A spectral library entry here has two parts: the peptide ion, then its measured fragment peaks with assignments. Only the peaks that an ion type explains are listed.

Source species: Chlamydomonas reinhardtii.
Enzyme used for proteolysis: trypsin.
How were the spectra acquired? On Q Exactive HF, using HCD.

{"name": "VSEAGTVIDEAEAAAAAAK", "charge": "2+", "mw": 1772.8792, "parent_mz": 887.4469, "mz": [1130.569, 1017.484, 527.246, 298.140, 1229.635, 360.225, 201.123, 288.119, 1387.709, 431.261, 169.097, 187.108, 773.417, 573.336, 626.314, 902.458, 502.299, 702.379, 316.150, 289.187, 217.082, 218.150, 102.055, 1330.684, 147.113, 159.113, 545.258, 387.189, 129.102, 212.103, 201.088, 329.182, 199.071, 230.114, 369.175, 345.140], "relInt": [1000, 740, 515, 439, 334, 285, 274, 269, 268, 256, 249, 240, 225, 222, 220, 213, 205, 202, 201, 191, 177, 168, 157, 150, 128, 121, 117, 117, 112, 106, 105, 102, 99, 94, 86, 83], "ann": ["y12+", "y11+", "b6-H2O+", "b3-H2O+", "y13+", "y4+", "y2-NH3+", "internal-SEA", "y15+", "y5+", "b2-H2O+", "b2+", "y9+", "y7+", "b7-H2O+", "y10+", "y6+", "y8+", "b3+", "y3+", "internal-SE", "y2+", "immonium E", "y14+", "y1+", "a2+", "b6+", "b4+", "y1-H2O+", "internal-AGT-H2O", "internal-EA", "internal-AGTV", "internal-SE-H2O", "internal-AGT", "b4-H2O+", "internal-SEAG"]}
Chance of being right: 0.99

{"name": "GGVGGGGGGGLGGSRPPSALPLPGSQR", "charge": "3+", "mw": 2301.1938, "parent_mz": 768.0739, "mz": [788.932, 1045.050, 959.513, 754.421, 1016.541, 931.005, 988.028, 544.283, 902.494, 873.982, 760.416, 175.120, 845.477, 214.118, 229.092, 271.139, 183.148, 610.344, 1219.669, 211.143, 272.645, 172.071, 243.144, 762.067, 481.217, 424.195, 367.170, 1036.533, 867.501, 708.335, 527.257, 196.107], "relInt": [1000, 877, 630, 615, 522, 515, 478, 468, 327, 322, 247, 245, 243, 228, 177, 154, 149, 144, 139, 132, 130, 129, 116, 111, 108, 103, 92, 90, 84, 82, 78, 74], "ann": ["y16++", "y24++", "y21++", "y7+", "y23++", "y20++", "y22++", "y5+", "y19++", "y18++", "y15++", "y1+", "y17++", "b3+", "internal-GGGG", "b4+", "internal-LP-CO", "y12++", "y12+", "internal-LP", "y5++", "internal-GGG", "a4+", "prec-H2O+++", "b8-H2O+", "b7-H2O+", "b6-H2O+", "y24-NH3++", "y8+", "b11-H2O+", "y5-NH3+", "b3-H2O+"]}
Chance of being right: 0.99